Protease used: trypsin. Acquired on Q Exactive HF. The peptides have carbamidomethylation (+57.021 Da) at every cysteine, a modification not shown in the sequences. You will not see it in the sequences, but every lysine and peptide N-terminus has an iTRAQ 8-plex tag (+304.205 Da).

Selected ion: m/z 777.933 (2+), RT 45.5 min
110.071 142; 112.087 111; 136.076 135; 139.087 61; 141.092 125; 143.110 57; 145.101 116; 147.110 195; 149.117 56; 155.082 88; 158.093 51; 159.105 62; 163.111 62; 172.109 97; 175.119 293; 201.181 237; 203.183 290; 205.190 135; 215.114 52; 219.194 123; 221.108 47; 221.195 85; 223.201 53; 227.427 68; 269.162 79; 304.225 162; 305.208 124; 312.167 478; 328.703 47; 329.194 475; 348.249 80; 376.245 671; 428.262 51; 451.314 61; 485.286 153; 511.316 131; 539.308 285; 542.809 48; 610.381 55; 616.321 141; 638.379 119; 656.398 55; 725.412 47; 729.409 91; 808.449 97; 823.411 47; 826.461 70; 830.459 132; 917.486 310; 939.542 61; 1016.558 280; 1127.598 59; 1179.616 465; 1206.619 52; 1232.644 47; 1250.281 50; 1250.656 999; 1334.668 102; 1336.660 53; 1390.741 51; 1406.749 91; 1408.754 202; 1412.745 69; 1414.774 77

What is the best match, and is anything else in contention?
AYVSTLMGVPGR
Probability: 99%

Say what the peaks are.
m/z 376.245: b1
m/z 312.167: y3-17
m/z 329.194: y3
m/z 1179.616: y11
m/z 917.486: y9
m/z 175.119: y1
m/z 539.308: b2
m/z 1016.558: y10
m/z 485.286: y5
m/z 616.321: y6
m/z 136.076: imm Y
m/z 830.459: y8
m/z 511.316: a2
m/z 638.379: b3
m/z 112.087: imm R-17
m/z 808.449: b5-18
m/z 729.409: y7
m/z 155.082: internal PG
m/z 348.249: a1
m/z 826.461: b5
m/z 939.542: b6
m/z 1127.598: b8
m/z 610.381: a3
m/z 215.114: y2-17
m/z 158.093: y1-17
m/z 428.262: y4
m/z 725.412: b4

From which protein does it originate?
Eukaryotic translation initiation factor 3 subunit F (EIF3F, A0A452FEH4), residues 227 to 238 (shared; other genes: 1).

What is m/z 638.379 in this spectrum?
At m/z 638.379 the ion is b3, which denotes the first 3 residues (AYV), charge 1+.

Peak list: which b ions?
b1, b2, b3, b4, b5, b6 and b8.

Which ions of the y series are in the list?
y1, y3, y4, y5, y6, y7, y8, y9, y10 and y11.